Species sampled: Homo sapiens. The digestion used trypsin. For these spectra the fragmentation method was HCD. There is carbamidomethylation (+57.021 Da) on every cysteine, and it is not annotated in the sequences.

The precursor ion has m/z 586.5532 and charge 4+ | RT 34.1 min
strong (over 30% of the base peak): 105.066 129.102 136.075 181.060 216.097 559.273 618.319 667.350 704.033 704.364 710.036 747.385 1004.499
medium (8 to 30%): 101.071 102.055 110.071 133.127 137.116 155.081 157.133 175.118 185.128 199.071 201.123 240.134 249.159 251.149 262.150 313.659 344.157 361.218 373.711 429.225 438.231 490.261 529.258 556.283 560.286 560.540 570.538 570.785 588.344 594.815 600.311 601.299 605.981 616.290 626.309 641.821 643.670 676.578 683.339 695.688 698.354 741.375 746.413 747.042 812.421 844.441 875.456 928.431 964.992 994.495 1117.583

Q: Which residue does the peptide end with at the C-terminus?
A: R (arginine).

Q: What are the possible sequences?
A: SQQALQERDVAIEEKQEVSR, very high, 99%

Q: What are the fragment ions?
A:
y1 175.12
y2 262.15
y3 361.22
y4 490.26
y5 618.32
y6 746.41
y6++ 373.71
y7 875.46
y7++ 438.23
y8 1004.50
y9 1117.58
y10++ 594.82
y15+++ 605.98
y16+++ 643.67
y17+++ 667.35
y18+++ 710.04
b2 216.10
b3 344.16
y5-H2O 600.31
y7-H2O++ 429.23
b2-NH3 199.07
internal-AL-CO 157.13
internal-AL 185.13
imm(Q) 101.07
imm(E) 102.06